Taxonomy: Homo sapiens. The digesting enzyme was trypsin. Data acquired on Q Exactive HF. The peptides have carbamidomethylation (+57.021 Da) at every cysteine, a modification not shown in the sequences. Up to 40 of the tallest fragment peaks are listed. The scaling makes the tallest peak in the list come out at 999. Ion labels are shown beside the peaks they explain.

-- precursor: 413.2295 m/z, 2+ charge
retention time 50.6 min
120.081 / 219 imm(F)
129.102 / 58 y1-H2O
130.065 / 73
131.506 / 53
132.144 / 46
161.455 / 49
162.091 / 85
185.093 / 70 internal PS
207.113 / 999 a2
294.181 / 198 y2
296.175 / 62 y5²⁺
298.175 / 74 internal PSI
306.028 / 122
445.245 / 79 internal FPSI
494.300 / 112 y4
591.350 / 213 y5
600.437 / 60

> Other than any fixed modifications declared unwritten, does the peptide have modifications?
Nope.

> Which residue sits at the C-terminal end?
K = lysine.

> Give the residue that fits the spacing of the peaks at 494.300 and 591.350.
The gap equals 97.050 and corresponds to proline (P), which has a residue mass of 97.053.

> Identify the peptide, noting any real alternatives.
SFPSIFK
Confidence: high

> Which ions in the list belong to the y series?
y2, y4 and y5.